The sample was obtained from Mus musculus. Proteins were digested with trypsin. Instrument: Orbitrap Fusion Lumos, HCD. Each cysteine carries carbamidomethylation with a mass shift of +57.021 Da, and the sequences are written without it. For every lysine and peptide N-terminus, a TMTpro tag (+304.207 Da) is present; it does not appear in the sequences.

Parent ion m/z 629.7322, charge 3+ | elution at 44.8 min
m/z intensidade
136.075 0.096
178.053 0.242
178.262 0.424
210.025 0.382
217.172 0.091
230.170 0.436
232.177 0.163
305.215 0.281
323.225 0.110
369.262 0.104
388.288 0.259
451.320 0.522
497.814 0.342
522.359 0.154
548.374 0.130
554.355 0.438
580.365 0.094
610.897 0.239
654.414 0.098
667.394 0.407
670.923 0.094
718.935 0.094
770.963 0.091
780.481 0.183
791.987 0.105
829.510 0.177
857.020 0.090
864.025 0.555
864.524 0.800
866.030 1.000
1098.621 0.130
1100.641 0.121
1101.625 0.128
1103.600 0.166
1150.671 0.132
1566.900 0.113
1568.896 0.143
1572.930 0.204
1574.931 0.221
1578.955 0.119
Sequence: KAGELISEK, probability 99%
Mods: only the fixed ones | Elemental formula: C66[13C]21H150N14[15N]6O24 | Precursor mass error: +4.7 ppm | Matched intensity: 30% | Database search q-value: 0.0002 | Measured neutral mass: 1886.175 Da
Labelled peaks: 451.320 is y1; 580.365 is y2; 667.394 is y3; 780.481 is y4; 1150.671 is y8; 369.262 is b1++; 497.814 is b4++; 554.355 is b5++; 610.897 is b6++; 654.414 is b7++; 718.935 is b8++; 305.215 is whole tag